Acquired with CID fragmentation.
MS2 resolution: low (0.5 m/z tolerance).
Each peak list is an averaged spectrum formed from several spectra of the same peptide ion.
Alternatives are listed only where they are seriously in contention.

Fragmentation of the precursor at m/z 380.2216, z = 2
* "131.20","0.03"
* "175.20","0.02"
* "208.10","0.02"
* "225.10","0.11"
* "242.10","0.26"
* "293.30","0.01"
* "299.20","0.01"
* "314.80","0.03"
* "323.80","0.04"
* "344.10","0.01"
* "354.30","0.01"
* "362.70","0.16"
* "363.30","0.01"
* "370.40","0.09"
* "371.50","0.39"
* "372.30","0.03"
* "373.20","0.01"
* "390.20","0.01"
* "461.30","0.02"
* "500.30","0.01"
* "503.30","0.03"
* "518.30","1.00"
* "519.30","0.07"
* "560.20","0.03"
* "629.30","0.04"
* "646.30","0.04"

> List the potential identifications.
  LQGAATAK: 98%

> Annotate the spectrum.
b(2)-17 (225.10) | b(2) (242.10) | b(3) (299.20) | y(7)-18(2+) (314.80) | y(7)(2+) (323.80) | b(4) (370.40) | precursor-18(2+) (371.50) | y(6)-18 (500.30) | y(6) (518.30) | y(6) iso1 (519.30) | y(7)-17 (629.30) | y(7) (646.30)

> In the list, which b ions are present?
b2, b3 and b4.

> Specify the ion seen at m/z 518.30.
m/z 518.30 is due to y(6), that is, the last 6 residues (GAATAK), charge 1+.